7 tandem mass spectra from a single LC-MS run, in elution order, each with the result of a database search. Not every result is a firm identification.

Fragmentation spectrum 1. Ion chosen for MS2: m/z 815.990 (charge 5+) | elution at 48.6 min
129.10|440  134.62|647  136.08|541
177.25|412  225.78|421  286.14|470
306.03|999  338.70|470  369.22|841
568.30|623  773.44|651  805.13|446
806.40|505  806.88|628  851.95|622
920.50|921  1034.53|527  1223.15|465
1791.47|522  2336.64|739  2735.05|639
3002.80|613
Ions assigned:
imm. Y	136.08
y6++	338.70
y3	369.22
y15+++	568.30
y7	773.44
y15++	851.95
y8	920.50
Candidate: TNENDPAKHGDQHEGQHYNISPQDLETVFPHGLPPR at M+1
Match probability: 0.40
Alternative assignments: TN(deam)ENDPAKHGDQHEGQHYNISPQDLETVFPHGLPPR (0.05); TNENDPAKHGDQHEGQHYN(deam)ISPQDLETVFPHGLPPR (0.05)
Either deamidation, or the instrument picked a heavier isotope.

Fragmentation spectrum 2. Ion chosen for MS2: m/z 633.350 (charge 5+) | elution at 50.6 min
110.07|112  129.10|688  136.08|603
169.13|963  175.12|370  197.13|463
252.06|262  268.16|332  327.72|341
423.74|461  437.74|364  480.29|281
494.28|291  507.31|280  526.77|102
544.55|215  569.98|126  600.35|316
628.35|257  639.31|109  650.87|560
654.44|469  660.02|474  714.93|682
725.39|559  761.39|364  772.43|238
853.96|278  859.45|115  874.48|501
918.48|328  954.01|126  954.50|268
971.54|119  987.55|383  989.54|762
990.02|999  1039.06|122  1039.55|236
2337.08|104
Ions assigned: none
Candidate: no reliable match

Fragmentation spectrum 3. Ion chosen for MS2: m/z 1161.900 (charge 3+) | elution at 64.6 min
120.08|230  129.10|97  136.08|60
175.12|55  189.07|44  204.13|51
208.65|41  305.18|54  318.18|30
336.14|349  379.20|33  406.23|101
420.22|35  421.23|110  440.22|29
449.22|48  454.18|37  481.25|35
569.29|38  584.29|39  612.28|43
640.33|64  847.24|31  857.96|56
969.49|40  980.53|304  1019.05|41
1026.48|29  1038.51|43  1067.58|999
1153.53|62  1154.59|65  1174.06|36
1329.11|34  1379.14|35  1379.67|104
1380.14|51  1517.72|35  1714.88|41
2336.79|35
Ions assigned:
imm. F	120.08
y1-H2O	129.10
imm. Y	136.08
b2	189.07
y2	204.13
y3	305.18
int(GFL)	318.18
b3	336.14
y4	406.23
a4	421.23
b4	449.22
y5	569.29
a5	584.29
b5	612.28
y6	640.33
y10	1038.51
y11	1153.53
y21++	1174.06
y23++	1329.11
y24++	1379.67
y26++	1517.72
Candidate: MGFLYLTFYGHTWQVQ(deam)DKIDANNVAYTTGK at M+1
Match probability: 0.45
Alternative assignments: MGFLYLTFYGHTWQ(deam)VQDKIDANNVAYTTGK at M+1 (0.45)

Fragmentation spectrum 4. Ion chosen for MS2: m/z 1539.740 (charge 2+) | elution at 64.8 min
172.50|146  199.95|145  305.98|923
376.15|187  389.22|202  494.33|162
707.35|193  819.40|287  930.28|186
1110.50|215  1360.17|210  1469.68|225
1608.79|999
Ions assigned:
int(DPY)	376.15
int(PYK)	389.22
y6	707.35
b7	819.40
b13	1469.68
y14	1608.79
Candidate: IMDPYKASYGVEDPEYAVTQLAQTTMR at M+1
Match probability: 0.60

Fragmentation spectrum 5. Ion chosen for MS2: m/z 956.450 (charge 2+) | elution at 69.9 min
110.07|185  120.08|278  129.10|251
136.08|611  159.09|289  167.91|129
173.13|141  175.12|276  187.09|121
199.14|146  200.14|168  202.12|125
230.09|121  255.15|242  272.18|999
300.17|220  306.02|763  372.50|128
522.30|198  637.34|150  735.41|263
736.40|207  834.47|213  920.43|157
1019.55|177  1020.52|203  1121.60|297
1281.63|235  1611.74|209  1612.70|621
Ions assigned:
imm. F	120.08
imm. W	159.09
y1	175.12
int(VV)	199.14
a2	272.18
b2	300.17
y4	522.30
y5	637.34
y6	736.40
y10	1121.60
y11	1281.63
y14	1612.70
Candidate: WLSDEC(cam)TNAVVN(deam)FLSR
Match probability: 0.40
Alternative assignments: WLSDEC(cam)TN(deam)AVVNFLSR (0.35)
The doubt is over which residue is modified.

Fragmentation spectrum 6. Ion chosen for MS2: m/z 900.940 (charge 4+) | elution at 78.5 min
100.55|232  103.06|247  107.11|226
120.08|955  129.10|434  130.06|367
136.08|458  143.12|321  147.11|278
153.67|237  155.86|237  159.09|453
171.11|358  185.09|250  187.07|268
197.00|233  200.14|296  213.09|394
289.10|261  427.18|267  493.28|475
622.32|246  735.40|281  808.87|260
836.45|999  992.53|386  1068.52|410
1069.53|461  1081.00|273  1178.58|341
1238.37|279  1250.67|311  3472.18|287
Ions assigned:
imm. F	120.08
y1-H2O	129.10
a2	143.12
y1	147.11
imm. W	159.09
b2	171.11
int(PD-CO)	185.09
int(GE)	187.07
int(KA)	200.14
int(PD)	213.09
int(C(cam)Q)	289.10
int(PDVD)	427.18
y4	493.28
y5	622.32
y6	735.40
y7	836.45
y9	992.53
y11	1178.58
Candidate: VAPDVDFKAFEEQLQSWC(cam)QAAGEGVTLEFAQK at M+2
Match probability: 0.85

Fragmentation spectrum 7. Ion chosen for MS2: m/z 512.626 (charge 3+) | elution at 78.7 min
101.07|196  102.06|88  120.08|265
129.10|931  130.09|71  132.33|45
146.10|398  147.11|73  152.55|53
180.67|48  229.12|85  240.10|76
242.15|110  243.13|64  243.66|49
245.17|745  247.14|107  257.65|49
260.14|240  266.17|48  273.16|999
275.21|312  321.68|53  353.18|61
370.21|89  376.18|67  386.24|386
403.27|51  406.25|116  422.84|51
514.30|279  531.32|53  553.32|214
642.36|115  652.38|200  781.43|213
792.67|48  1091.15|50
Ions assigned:
imm. Q	101.07
imm. E	102.06
imm. F	120.08
y1-H2O	129.10
y1-NH3	130.09
y1	147.11
int(EV)	229.12
int(LQ)	242.15
int(LE)	243.13
a2	245.17
int(VF)	247.14
int(MK)	260.14
b2	273.16
y2	275.21
int(LQQ)	370.21
int(EVF)	376.18
b3	386.24
y3	406.25
b4	514.30
y4	553.32
b5	642.36
y5	652.38
y6	781.43
Candidate: (+26)-VFLQQLEVFMKK
Match probability: 0.90

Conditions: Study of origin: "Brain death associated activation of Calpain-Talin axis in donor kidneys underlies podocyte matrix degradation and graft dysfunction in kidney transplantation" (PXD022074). The biological material was derived from Homo sapiens. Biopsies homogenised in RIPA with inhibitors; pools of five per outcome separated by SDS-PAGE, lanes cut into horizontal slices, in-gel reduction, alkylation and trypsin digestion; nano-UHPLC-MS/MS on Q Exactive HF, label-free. Conditions of this sample: run type: fraction series; material: kidney cortex biopsy, pooled; fraction: gel slice 15. The peptides come from proteins digested with trypsin. MS instrument: Q Exactive HF.